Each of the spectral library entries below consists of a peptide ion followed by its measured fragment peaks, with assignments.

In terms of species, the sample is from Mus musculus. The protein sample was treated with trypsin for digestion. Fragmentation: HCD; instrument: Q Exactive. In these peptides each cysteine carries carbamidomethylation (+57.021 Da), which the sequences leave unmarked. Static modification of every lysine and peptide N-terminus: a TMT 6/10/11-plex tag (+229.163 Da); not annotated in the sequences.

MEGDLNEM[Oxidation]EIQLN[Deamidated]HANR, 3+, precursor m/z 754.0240
<peaks>
101.071[3%] <Q immonium>
102.055[8%] <E immonium>
110.072[14%] <H immonium>
112.087[3%] <R-17 immonium>
116.071[2%]
120.081[4%]
136.076[2%]
156.077[4%]
158.092[4%] <y1-17>
164.082[2%]
167.082[6%]
175.119[20%] <y1>
181.109[2%] <internal HA-28>
185.056[4%]
185.092[3%]
195.077[10%]
196.061[4%]
196.145[3%]
197.129[7%]
209.103[9%] <internal HA>
213.087[7%]
215.139[2%]
225.099[4%] <internal N[Deamidated]H-28>
225.123[3%]
226.083[6%] <internal NE-18>
228.134[4%] <internal LN>
230.170[18%] <whole tag>
235.083[2%]
242.150[4%] <internal IQ>
244.093[6%] <internal NE>
249.090[2%] <internal EM[Oxidation]-28>
249.133[4%] <y4(2+)>
253.093[2%] <internal N[Deamidated]H>
255.109[2%]
259.075[16%] <internal EM[Oxidation]-18>
272.135[5%] <y2-17>
277.085[11%] <internal EM[Oxidation]>
289.162[7%] <y2>
297.642[3%]
305.136[3%]
310.103[2%]
324.117[4%]
333.215[3%] <a1>
340.150[2%]
343.173[3%] <y3-17>
348.166[2%]
360.199[17%] <y3>
361.211[11%] <b1>
373.118[2%] <internal NEM[Oxidation]-18>
376.276[5%]
388.118[4%]
390.170[2%] <internal M[Oxidation]EI>
391.129[3%] <internal NEM[Oxidation]>
418.706[2%] <y7-17(2+)>
447.313[3%]
462.259[3%] <a2>
477.209[2%]
479.247[2%] <y4-18>
480.231[9%] <y4-17>
490.254[11%] <b2>
497.258[100%] <y4>
500.734[2%]
501.230[2%]
509.740[6%]
542.745[3%]
547.276[7%] <b3>
551.257[2%]
564.301[2%]
573.310[2%]
574.745[3%]
577.248[2%]
590.318[2%]
594.271[3%]
595.258[4%] <y5-17>
607.766[3%]
612.285[21%] <y5>
644.292[3%] <b4-18>
658.322[3%]
661.300[3%]
662.302[71%] <b4>
707.358[2%]
725.368[9%] <y6>
747.391[2%] <a5>
774.400[2%]
775.386[21%] <b5>
792.414[2%]
835.417[3%]
836.409[4%] <y7-17>
853.428[8%] <y7>
861.433[2%] <a6>
872.407[2%] <b6-17>
889.429[22%] <b6>
966.507[3%] <y8>
990.474[3%] <a7>
1001.451[2%] <b7-17>
1018.472[11%] <b7>
1096.553[2%]
1230.549[2%] <b9-64>
1294.550[2%] <b9>
1295.548[2%] <b9 13C>
</peaks>
Estimated probability: 0.99

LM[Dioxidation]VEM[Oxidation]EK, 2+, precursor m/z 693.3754
<peaks>
110.072[7%]
136.076[3%]
158.092[2%]
158.118[1%]
158.136[1%]
173.150[3%]
175.119[6%]
175.157[3%]
176.160[4%]
186.153[5%]
188.160[7%]
197.128[2%]
225.124[3%]
229.167[2%]
230.170[76%] <whole tag>
235.111[1%]
247.197[2%]
248.181[2%]
273.213[3%]
293.185[7%]
301.244[3%]
313.243[1%]
315.259[9%] <a1>
343.254[16%] <b1>
358.229[2%]
376.194[3%]
376.276[25%] <y1>
442.250[1%]
487.309[2%] <y2-18>
505.319[6%] <y2>
506.285[17%] <b2>
577.358[11%] <a3>
584.319[3%]
588.355[13%] <y3-64>
590.324[2%]
594.342[2%]
605.353[8%] <b3>
618.357[15%]
632.873[1%]
638.372[1%]
652.368[1%]
660.873[4%]
661.375[100%] <p-64(2+)>
672.040[1%]
685.861[4%]
699.383[3%]
706.401[7%] <a4>
717.398[6%] <y4-64>
734.395[12%] <b4>
816.469[5%] <y5-64>
817.427[4%] <b5-64>
843.472[2%]
892.467[2%]
918.482[2%]
946.473[6%] <b6-64>
964.491[4%]
979.493[8%] <y6-64>
1008.495[1%]
1010.484[1%]
1092.580[4%]
1146.599[2%]
1148.598[1%]
1149.607[2%]
1163.616[6%]
1164.619[16%]
1166.624[16%]
1228.598[1%]
1229.622[1%]
1231.625[2%]
</peaks>
Estimated probability: 0.90